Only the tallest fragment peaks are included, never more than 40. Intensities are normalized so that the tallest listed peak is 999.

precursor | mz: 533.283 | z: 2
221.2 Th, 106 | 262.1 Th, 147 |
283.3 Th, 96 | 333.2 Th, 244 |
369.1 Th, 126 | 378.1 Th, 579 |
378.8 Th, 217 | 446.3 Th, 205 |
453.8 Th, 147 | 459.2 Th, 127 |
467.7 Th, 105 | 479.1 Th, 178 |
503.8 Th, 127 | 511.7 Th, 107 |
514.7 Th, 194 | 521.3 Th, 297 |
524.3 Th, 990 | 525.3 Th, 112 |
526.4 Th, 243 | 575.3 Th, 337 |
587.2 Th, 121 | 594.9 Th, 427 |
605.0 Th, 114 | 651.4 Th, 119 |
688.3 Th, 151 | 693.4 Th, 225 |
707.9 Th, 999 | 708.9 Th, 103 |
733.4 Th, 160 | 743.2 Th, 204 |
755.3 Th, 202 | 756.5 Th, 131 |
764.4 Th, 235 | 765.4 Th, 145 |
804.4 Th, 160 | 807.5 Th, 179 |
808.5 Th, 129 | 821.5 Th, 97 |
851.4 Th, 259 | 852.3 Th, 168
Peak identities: 262.1 y2 | 333.2 y3 | 446.3 y4 | 575.3 y5 | 688.3 y6 | 851.4 y7 | 378.1 b3 | 733.4 b6 | 804.4 b7 | 524.3 prec-H2O++ | 852.3 y7 M+1
Call: VDYLELASR
Confidence in the match: 99%
Modifications: none
Elemental formula: C47H76N12O16
Calculated mass: 1064.5502 Da
Explained intensity: 38%
Bonds covered: 6 of 8
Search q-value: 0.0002
Measured neutral mass: 1064.551 Da
Stretches of unproven order: V1-D2, S8-R9

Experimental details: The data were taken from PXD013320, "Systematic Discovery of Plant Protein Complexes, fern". Species: Ceratopteris richardii. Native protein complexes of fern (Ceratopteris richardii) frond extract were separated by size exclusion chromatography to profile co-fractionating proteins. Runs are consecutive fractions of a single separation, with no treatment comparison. Conditions of this sample: run type: fraction series; material: frond extract; extract: native extract, size exclusion chromatography. The sample was digested using trypsin. MS used: Orbitrap Fusion. Expect fragment mass errors of up to 0.5 m/z.